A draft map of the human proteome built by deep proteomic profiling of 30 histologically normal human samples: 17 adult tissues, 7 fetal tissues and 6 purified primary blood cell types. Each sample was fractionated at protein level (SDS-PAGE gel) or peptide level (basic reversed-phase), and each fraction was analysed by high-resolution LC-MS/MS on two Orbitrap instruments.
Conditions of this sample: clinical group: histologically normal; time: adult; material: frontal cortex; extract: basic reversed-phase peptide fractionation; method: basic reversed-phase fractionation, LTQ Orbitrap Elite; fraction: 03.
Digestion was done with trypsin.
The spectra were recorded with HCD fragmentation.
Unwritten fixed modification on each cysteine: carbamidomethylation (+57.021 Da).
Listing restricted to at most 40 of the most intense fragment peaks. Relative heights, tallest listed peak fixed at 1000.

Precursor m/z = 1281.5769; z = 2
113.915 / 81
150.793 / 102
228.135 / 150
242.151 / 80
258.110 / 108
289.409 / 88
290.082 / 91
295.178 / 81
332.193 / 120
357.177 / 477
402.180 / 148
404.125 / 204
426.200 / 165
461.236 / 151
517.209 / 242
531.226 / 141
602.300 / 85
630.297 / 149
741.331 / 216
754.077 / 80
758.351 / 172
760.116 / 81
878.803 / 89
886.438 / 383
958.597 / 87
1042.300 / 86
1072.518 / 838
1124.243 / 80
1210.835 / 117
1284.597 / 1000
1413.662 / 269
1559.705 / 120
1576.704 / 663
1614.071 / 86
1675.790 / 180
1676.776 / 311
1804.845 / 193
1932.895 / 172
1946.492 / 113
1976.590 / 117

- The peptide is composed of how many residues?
  21 residues long.

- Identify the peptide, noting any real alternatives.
  LNECLQEVYEPDWPGRDEANK [confident, 99%]

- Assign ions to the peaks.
  1284.60 (y11), 1072.52 (y9), 1576.70 (y13), 357.18 (b3), 886.44 (y8), 517.21 (b4), 741.33 (b6-NH3), 404.13 (NEC internal), 758.35 (b6), 461.24 (y4), 228.14 (b2), 630.30 (b5), 402.18 (CLQ internal), 531.23 (ECLQ internal), 332.19 (y3), 258.11 (QE internal), 290.08 (EC internal), 602.30 (a5), 242.15 (LQ internal)